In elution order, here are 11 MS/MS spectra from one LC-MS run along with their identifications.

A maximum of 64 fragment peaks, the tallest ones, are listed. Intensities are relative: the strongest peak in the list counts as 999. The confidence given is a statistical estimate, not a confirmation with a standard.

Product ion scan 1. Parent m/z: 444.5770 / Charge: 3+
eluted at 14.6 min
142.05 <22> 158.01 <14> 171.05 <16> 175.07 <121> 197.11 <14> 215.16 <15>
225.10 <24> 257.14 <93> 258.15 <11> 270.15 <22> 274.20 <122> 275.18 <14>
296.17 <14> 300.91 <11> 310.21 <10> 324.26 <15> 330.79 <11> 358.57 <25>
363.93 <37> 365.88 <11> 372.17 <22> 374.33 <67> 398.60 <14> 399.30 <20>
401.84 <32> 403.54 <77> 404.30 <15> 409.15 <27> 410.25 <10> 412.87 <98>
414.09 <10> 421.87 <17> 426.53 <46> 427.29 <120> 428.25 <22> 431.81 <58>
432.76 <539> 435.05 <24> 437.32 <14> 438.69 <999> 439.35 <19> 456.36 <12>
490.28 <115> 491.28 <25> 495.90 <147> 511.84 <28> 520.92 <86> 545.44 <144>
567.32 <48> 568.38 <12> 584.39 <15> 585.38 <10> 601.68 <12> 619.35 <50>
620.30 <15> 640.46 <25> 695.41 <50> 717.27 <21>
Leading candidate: ELVKDKESEVR (0.99)
Molecular formula: C56H98N16O21
Theoretical neutral mass: 1330.7092 Da
Error: -0.1 ppm
Bonds covered: 8 of 10
Residues whose order the peaks leave open: E1-L2, S8-E9
Identified fragments:
y1: 175.07
b2-H2O: 225.10
y2-NH3: 257.14
y2: 274.20
y6++: 374.33
b7-H2O++: 412.87
y7++: 431.81
parent-H2O+++: 438.69
y4: 490.28
y4 iso1: 491.28
y8++: 495.90
b9-H2O++: 520.92
y9++: 545.44
b5-H2O: 567.32
b5-H2O iso1: 568.38
y5: 619.35
y5 iso1: 620.30
b6-H2O: 695.41

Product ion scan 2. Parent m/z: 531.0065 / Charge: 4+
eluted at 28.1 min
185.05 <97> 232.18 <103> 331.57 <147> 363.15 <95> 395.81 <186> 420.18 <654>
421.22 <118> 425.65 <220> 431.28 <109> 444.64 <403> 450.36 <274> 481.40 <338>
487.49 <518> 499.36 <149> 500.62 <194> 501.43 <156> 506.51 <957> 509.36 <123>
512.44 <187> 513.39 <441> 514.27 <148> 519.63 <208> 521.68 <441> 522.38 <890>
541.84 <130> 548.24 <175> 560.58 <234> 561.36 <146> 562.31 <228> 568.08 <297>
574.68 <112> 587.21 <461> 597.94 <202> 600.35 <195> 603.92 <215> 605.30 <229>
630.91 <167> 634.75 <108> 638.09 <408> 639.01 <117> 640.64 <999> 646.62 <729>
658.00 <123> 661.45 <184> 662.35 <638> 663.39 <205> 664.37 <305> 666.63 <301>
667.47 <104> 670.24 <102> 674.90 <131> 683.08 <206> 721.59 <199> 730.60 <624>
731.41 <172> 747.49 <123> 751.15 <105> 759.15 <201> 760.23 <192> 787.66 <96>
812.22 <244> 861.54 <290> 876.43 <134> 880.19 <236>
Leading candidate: IAGASVPAHAGMGPGGQGGQGMGR (0.99)
Molecular formula: C86H141N31O28S2
Theoretical neutral mass: 2120.0004 Da
Error: -1.6 ppm
Bonds covered: 11 of 23
Residues whose order the peaks leave open: I1-A2, G3-S5, P7-G15, G23-R24
Identified fragments:
b2: 185.05
y2: 232.18
y3: 363.15
y8++: 395.81
y4: 420.18
y4 iso1: 421.22
b6: 499.36
y5: 548.24
y6-H2O: 587.21
y6: 605.30
b15++: 638.09
y22+++: 646.62
y7: 662.35
y7 iso1: 663.39
b16++: 666.63
b17++: 730.60
b18++: 759.15
b19++: 787.66
y18++: 812.22
y19++: 861.54
b21++: 880.19

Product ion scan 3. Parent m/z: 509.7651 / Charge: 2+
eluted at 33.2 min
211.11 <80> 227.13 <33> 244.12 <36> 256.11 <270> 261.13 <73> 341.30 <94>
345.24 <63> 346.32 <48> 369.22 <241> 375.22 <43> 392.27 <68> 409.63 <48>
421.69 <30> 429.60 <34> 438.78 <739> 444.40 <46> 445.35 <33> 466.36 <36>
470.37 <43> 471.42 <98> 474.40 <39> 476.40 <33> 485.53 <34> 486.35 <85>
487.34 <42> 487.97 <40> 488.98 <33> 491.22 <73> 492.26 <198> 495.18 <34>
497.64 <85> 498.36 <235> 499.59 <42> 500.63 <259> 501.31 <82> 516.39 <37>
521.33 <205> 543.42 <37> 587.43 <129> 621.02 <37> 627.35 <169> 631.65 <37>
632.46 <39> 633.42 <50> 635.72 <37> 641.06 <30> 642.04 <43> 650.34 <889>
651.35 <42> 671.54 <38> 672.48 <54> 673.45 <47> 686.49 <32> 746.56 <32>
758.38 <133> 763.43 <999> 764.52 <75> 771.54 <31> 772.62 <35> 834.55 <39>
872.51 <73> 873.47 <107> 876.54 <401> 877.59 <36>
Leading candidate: AAILEEMNK (0.99)
Molecular formula: C43H75N11O15S
Theoretical neutral mass: 1017.5165 Da
Error: -0.8 ppm
Bonds covered: 7 of 8
Residues whose order the peaks leave open: none
Identified fragments:
b3: 256.11
a4: 341.30
b4: 369.22
y3-NH3: 375.22
y3: 392.27
y7++: 438.78
a5: 470.37
b5: 498.36
parent-H2O++: 500.63
y4: 521.33
b6: 627.35
y5: 650.34
y5 iso1: 651.35
b7: 758.38
y6: 763.43
y6 iso1: 764.52
b8: 872.51
y7: 876.54
y7 iso1: 877.59

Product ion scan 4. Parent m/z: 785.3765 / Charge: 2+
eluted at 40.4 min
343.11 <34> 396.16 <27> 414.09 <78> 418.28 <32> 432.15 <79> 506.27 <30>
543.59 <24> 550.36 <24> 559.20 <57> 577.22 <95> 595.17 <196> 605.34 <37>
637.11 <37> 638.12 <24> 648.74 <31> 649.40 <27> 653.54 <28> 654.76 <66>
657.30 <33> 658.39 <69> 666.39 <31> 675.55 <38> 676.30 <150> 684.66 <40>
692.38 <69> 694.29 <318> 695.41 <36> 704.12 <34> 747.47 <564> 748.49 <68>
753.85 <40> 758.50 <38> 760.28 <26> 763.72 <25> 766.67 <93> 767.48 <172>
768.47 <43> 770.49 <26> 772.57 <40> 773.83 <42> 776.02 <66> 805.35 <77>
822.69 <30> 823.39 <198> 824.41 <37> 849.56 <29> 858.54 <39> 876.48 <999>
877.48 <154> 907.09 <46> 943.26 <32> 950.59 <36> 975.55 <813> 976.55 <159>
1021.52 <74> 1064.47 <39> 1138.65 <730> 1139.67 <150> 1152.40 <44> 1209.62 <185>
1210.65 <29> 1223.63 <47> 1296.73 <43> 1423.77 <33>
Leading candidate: DASSAYVEPTMATVK (0.99)
Molecular formula: C67H108N16O25S
Theoretical neutral mass: 1568.7392 Da
Error: -0.5 ppm
Bonds covered: 11 of 14
Residues whose order the peaks leave open: D1-A2, P9-T10, T13-V14
Identified fragments:
b4-H2O: 343.11
b5-H2O: 414.09
y4: 418.28
b5: 432.15
b6-H2O: 577.22
b6: 595.17
y11++: 605.34
b7-H2O: 676.30
y13++: 692.38
b7: 694.29
b7 iso1: 695.41
y7: 747.47
y7 iso1: 748.49
b8-H2O: 805.35
b8: 823.39
b8 iso1: 824.41
y8-H2O: 858.54
y8: 876.48
y8 iso1: 877.48
y9: 975.55
y9 iso1: 976.55
b10: 1021.52
y10: 1138.65
y10 iso1: 1139.67
b11: 1152.40
y11: 1209.62
y11 iso1: 1210.65
b12: 1223.63
y12: 1296.73
b14: 1423.77

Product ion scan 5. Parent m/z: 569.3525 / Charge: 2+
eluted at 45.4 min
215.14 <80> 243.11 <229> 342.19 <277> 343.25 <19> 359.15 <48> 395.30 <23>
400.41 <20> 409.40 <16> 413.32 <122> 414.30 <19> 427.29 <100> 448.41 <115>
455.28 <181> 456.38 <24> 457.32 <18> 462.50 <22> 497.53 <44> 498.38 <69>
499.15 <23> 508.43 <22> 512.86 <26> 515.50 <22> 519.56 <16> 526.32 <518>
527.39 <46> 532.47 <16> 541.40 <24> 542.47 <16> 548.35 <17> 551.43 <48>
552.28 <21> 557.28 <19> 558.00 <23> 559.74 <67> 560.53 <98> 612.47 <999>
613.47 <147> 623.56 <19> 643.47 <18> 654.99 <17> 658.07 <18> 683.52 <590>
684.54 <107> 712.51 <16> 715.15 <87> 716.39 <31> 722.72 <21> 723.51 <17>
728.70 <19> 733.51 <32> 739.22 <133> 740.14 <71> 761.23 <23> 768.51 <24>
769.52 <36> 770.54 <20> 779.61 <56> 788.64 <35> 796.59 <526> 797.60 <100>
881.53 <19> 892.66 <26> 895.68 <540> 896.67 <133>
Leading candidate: IEVIAPGVIAR (0.99)
Molecular formula: C52H92N14O14
Theoretical neutral mass: 1136.6917 Da
Error: -1.1 ppm
Bonds covered: 8 of 10
Residues whose order the peaks leave open: G7-V8, A10-R11
Identified fragments:
a2: 215.14
b2: 243.11
b3: 342.19
y3: 359.15
a4: 427.29
y9++: 448.41
b4: 455.28
b4 iso1: 456.38
b5-H2O: 508.43
y10++: 512.86
y5: 515.50
b5: 526.32
b5 iso1: 527.39
parent-H2O++: 560.53
y6: 612.47
y6 iso1: 613.47
y7: 683.52
y7 iso1: 684.54
y8: 796.59
y8 iso1: 797.60
b9: 892.66
y9: 895.68
y9 iso1: 896.67

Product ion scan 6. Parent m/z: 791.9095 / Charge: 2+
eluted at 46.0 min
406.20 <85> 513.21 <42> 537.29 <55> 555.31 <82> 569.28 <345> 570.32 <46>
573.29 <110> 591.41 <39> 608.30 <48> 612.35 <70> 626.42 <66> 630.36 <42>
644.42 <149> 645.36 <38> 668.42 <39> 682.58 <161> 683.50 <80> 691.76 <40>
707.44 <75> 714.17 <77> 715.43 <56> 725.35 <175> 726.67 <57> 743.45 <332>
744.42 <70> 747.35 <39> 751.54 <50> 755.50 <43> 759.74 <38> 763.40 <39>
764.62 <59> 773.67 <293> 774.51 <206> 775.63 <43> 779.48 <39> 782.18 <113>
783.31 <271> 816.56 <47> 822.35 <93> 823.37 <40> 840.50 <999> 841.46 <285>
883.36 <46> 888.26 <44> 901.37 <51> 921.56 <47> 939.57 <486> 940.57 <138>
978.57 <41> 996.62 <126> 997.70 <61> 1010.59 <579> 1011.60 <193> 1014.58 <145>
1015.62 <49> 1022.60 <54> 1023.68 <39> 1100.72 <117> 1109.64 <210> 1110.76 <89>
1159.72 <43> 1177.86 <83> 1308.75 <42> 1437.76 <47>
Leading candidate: LSSGEVAVGTLYMQK (0.99)
Molecular formula: C69H115N17O23S
Theoretical neutral mass: 1581.8072 Da
Error: -1.8 ppm
Bonds covered: 8 of 14
Residues whose order the peaks leave open: L1-E5, G9-T10, Q14-K15
Identified fragments:
y3: 406.20
b6-H2O: 555.31
y4: 569.28
y4 iso1: 570.32
b6: 573.29
b7-H2O: 626.42
b7: 644.42
b7 iso1: 645.36
y5: 682.58
y5 iso1: 683.50
a8: 715.43
b8-H2O: 725.35
b8: 743.45
b8 iso1: 744.42
y7: 840.50
y7 iso1: 841.46
b10: 901.37
y8-H2O: 921.56
y8: 939.57
y8 iso1: 940.57
b11-H2O: 996.62
b11-H2O iso1: 997.70
y9: 1010.59
y9 iso1: 1011.60
b11: 1014.58
b11 iso1: 1015.62
y10: 1109.64
y10 iso1: 1110.76
b12-H2O: 1159.72
b13: 1308.75

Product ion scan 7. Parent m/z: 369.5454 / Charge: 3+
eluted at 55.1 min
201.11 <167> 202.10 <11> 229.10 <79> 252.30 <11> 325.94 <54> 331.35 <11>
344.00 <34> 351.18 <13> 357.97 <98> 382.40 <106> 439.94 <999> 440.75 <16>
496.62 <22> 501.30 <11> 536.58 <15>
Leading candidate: DLDIFSLRK (0.99)
Molecular formula: C50H83N13O15
Theoretical neutral mass: 1105.6132 Da
Error: +1.1 ppm
Bonds covered: 3 of 8
Residues whose order the peaks leave open: I4-K9
Identified fragments:
a2: 201.11
b3: 344.00
y6++: 382.40
y7++: 439.94
y8++: 496.62

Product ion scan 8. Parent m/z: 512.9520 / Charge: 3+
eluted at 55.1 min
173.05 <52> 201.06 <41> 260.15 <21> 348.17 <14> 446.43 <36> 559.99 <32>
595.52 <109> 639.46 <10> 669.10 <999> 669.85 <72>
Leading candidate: SLFAVVERYPDLK (0.90)
Molecular formula: C72H113N17O20
Theoretical neutral mass: 1535.8348 Da
Error: -0.4 ppm
Bonds covered: 4 of 12
Residues whose order the peaks leave open: S1-L2, V5-D11, L12-K13
Identified fragments:
a2: 173.05
b2: 201.06
y2: 260.15
b3: 348.17
y11+++: 446.43
y9++: 559.99
y10++: 595.52
y11++: 669.10

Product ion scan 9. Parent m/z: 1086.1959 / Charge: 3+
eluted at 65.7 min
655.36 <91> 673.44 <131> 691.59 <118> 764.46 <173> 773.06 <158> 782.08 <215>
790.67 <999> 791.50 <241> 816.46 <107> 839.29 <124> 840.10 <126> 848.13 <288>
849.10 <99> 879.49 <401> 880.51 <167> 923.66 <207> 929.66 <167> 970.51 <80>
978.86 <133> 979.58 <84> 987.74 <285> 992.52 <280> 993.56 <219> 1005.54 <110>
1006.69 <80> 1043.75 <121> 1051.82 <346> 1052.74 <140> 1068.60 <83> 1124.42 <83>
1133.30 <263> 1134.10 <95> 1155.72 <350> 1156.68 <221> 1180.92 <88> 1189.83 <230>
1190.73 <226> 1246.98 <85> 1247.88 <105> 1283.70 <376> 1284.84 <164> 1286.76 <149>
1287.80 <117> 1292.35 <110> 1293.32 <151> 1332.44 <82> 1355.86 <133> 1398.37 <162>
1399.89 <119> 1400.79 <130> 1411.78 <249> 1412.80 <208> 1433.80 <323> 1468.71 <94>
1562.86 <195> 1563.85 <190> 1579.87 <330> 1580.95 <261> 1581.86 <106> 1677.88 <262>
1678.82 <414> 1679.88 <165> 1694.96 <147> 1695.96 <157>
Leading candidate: AIHTSYPSNLSDLYDPAGAQYIDSTLASGTK (0.90)
Molecular formula: C143H218N36O51
Theoretical neutral mass: 3255.5572 Da
Error: +2.7 ppm
Bonds covered: 12 of 30
Residues whose order the peaks leave open: A1-Y6, P7-S11, P16-A17, G18-A19, S24-K31
Identified fragments:
b6-H2O: 655.36
b6: 673.44
y8: 764.46
b14++ or y16-NH3++: 782.08
y16++: 790.67
y17++: 848.13
y9: 879.49
y9 iso1: 880.51
b17++: 923.66
y18++: 929.66
b19++: 987.74
y10: 992.52
y10 iso1: 993.56
y20++: 1043.75
b20++: 1051.82
b21++: 1133.30
y11: 1155.72
y11 iso1: 1156.68
b22++: 1189.83
y12: 1283.70
y12 iso1: 1284.84
b12: 1286.76
b12 iso1: 1287.80
b13: 1399.89
b13 iso1: 1400.79
y14: 1411.78
y14 iso1: 1412.80
b14: 1562.86
b14 iso1: 1563.85
y16: 1579.87
y16 iso1: 1580.95
b15: 1677.88
y17: 1694.96
y17 iso1: 1695.96

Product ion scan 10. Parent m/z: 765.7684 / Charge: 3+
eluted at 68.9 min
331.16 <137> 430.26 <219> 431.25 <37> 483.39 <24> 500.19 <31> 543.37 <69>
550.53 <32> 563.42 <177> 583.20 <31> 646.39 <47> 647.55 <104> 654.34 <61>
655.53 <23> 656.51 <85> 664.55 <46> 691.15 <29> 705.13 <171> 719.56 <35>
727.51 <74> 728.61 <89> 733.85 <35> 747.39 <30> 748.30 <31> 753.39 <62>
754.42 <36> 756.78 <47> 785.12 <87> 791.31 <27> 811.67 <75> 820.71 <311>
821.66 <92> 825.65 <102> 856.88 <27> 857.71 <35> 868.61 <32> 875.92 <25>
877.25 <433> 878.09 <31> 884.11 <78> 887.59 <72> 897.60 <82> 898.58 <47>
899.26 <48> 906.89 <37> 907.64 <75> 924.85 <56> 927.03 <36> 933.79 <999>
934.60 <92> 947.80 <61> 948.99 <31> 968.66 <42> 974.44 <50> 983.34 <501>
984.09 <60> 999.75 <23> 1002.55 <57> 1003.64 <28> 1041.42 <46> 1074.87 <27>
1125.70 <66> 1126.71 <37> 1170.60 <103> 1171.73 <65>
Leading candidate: TIALTGGTGGGLAQEAGLALIVPSK (0.99)
Molecular formula: C101H175N27O33
Theoretical neutral mass: 2294.2846 Da
Error: -0.5 ppm
Bonds covered: 8 of 24
Residues whose order the peaks leave open: T1-E15, P23-K25
Identified fragments:
y3: 331.16
y4: 430.26
y4 iso1: 431.25
y5: 543.37
y6: 656.51
y7: 727.51
b17++: 728.61
b18++: 785.12
b19++: 820.71
b20++: 877.25
y9: 897.60
b21++: 933.79
y10: 968.66
b22++: 983.34

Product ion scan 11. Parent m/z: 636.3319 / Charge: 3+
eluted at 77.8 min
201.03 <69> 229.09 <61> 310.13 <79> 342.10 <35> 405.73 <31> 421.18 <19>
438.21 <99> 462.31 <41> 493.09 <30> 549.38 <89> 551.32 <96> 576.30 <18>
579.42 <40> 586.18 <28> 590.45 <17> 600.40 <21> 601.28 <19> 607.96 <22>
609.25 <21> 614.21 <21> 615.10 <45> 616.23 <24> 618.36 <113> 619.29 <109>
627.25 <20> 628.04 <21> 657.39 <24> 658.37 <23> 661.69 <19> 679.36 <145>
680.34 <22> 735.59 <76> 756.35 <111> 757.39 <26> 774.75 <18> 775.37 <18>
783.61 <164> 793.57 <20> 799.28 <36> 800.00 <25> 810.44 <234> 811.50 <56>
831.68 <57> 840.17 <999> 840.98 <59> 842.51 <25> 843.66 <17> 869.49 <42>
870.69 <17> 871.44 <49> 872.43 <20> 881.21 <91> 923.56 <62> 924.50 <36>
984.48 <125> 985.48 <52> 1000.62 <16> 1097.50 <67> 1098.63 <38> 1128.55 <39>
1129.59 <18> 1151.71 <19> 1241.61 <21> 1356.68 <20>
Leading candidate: DIIDEAVDILMQLQYK (0.99)
Molecular formula: C85H139N19O28S
Theoretical neutral mass: 1905.9758 Da
Error: -1.0 ppm
Bonds covered: 13 of 15
Residues whose order the peaks leave open: D1-I2, D4-E5
Identified fragments:
a2: 201.03
b2: 229.09
y2: 310.13
b3: 342.10
y6++: 405.73
y3: 438.21
y7++: 462.31
b10++: 549.38
y4: 551.32
b5: 586.18
b6: 657.39
y5: 679.36
y5 iso1: 680.34
b13++: 735.59
b7: 756.35
b7 iso1: 757.39
y13++: 783.61
y6: 810.44
y6 iso1: 811.50
y14++: 840.17
b8: 871.44
b8 iso1: 872.43
b15++: 881.21
y7: 923.56
y7 iso1: 924.50
b9: 984.48
b9 iso1: 985.48
b10: 1097.50
b10 iso1: 1098.63
b12: 1356.68

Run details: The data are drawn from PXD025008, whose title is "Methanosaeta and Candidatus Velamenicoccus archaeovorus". Recorded for this sample: run type: fraction series; organism: Methanosaeta and Candidatus Velamenicoccus archaeovorus (enrichment culture); material: cells; medium: methanogenic medium with limonene as carbon source; fraction: gel slice 10. The digestion used trypsin. Fragmentation was carried out by CID, with LTQ Orbitrap Velos as the instrument. Fragments were measured at unit resolution, so match them within 0.5 m/z.